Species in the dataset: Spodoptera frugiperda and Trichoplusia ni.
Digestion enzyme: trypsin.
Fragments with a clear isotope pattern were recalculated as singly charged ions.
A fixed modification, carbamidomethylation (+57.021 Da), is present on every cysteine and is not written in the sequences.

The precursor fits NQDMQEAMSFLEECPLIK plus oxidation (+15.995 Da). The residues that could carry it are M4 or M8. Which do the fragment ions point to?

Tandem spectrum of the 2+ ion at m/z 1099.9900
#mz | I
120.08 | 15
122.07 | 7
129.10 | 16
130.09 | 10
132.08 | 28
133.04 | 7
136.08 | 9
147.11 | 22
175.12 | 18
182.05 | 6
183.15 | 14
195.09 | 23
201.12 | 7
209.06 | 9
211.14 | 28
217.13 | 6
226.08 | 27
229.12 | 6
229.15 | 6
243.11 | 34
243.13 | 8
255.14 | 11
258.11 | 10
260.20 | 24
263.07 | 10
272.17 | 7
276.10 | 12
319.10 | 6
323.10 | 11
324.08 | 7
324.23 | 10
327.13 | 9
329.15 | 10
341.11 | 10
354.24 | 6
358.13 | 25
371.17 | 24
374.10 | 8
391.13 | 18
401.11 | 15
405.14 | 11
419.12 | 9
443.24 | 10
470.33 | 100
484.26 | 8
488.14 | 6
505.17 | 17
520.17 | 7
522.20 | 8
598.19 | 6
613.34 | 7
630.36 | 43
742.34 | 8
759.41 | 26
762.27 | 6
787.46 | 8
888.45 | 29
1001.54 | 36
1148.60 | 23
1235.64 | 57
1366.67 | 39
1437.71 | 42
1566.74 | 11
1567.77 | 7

Site assignment: M4 (NQDM(ox)QEAMSFLEECPLIK). Judged by b4 at 505.17, y11 at 1366.67 and y12 at 1437.71, the fit is to M4 and not to M8.

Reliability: almost certain
Annotation:
y1	147.11
y2	260.20
y4	470.33
y5	630.36
y6	759.41
y7	888.45
y8	1001.54
y9	1148.60
y10	1235.64
y11	1366.67
y12	1437.71
y13	1566.74
b2	243.11
b3	358.13
b4	505.17
b6	762.27
y1-H2O	129.10
y1-NH3	130.09
y5-NH3	613.34
b2-NH3	226.08
b3-NH3	341.11
b4-NH3	488.14
int PL-CO	183.15
int PL	211.14
int LE	243.13
int DM(ox)	263.07
int M(ox)Q	276.10
int PLI	324.23
int QEA	329.15
int CPL	371.17
int QDM(ox)	391.13
int EEC-H2O	401.11
int M(ox)QE	405.14
int EEC	419.12
int CPLI	484.26
int DM(ox)QE	520.17
F immonium	120.08
C(cam) immonium	133.04